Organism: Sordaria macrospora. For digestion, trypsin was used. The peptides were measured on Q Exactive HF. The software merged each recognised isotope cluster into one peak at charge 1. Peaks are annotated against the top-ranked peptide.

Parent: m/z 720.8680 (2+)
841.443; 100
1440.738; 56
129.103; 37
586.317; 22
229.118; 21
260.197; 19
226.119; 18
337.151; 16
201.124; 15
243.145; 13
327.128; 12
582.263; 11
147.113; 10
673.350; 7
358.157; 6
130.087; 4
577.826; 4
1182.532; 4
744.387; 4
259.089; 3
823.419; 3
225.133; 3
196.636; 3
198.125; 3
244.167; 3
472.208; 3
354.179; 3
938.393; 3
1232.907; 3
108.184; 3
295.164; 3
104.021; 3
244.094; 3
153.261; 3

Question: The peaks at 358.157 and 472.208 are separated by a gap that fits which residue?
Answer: The residue mass of asparagine (N) is 114.043, which matches the gap of 114.051.

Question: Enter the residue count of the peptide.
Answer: It contains 13 residues.

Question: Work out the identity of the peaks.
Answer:
mz,ion
147.11,y1+
260.20,y2+
586.32,y5+
673.35,y6+
744.39,y7+
841.44,y8+
229.12,b2+
358.16,b3+
472.21,b4+
129.10,y1-H2O+
130.09,y1-NH3+
823.42,y8-H2O+
582.26,b11-H2O++
201.12,a2+
1440.74,precursor+
243.15,int NK
244.09,int EN
327.13,int PND

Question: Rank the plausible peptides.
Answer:
1. VEENKPASPNDLK (0.99)

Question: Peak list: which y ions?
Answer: y1, y2, y5, y6, y7 and y8.

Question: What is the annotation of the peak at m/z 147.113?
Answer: Ion: y1+. m/z: 147.113. Corresponds to the last residue (K), charge 1+.

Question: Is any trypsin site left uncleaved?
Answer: None were missed.

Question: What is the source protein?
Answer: Calcium-binding protein cnx1 (SMACR_04852, A0A8S8ZU24), residues 461 to 473.